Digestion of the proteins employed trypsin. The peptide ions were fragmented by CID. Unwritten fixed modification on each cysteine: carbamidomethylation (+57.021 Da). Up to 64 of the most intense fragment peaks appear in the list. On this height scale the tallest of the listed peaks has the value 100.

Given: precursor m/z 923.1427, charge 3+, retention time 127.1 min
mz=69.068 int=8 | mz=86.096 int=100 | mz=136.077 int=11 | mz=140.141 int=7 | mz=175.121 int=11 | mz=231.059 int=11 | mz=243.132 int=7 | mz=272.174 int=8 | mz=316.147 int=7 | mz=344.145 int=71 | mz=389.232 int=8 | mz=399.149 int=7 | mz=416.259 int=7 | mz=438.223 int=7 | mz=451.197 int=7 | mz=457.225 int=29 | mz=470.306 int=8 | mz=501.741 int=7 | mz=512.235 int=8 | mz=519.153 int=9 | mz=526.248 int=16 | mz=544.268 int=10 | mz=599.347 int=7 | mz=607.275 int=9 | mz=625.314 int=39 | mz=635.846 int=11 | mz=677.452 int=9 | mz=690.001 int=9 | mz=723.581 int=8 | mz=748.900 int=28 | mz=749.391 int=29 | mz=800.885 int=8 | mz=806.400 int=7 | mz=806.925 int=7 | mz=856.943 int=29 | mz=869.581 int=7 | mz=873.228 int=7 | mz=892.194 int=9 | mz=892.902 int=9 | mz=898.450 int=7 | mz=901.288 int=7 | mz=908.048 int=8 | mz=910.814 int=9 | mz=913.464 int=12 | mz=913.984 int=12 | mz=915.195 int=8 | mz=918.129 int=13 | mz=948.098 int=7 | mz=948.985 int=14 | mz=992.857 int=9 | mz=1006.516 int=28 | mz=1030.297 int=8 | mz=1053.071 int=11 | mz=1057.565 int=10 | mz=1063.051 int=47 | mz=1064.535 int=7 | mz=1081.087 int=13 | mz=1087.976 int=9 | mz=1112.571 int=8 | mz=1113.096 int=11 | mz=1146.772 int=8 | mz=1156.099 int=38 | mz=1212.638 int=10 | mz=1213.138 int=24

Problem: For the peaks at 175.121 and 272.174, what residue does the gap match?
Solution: The gap comes to 97.053. The residue that fits is proline (P), residue mass 97.053.

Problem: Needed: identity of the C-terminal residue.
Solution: Arginine, written R.

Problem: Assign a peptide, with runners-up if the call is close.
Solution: DDIISVLDALTDPEGRPVFDEVVPR, 99%

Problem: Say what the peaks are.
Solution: immonium L/I at 86.10, y1 at 175.12, b2 at 231.06, y2 at 272.17, a3 at 316.15, b3 at 344.15, int DPEG at 399.15, b4 at 457.23, y4 at 470.31, b5-H2O at 526.25, b5 at 544.27, y5 at 599.35, b6-H2O at 625.31, y11 2+ at 635.85, y13 2+ at 748.90, y14 2+ at 806.40, y15 2+ at 856.94, y16 2+ at 913.46, y17 2+ at 948.99, y18 2+ at 1006.52, y9 at 1057.57, y19 2+ at 1063.05, y20 2+ at 1112.57, y21 2+ at 1156.10, y22 2+ at 1212.64, y22 2+ 13C at 1213.14

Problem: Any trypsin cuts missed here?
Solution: It has none.

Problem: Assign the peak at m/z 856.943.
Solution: What appears at m/z 856.943 is y15 2+, namely the last 15 residues (TDPEGRPVFDEVVPR), charge 2+.

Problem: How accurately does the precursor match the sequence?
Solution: The theoretical m/z is 923.1431, which gives an error of -0.5 ppm.

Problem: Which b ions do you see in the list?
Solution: b2, b3, b4 and b5.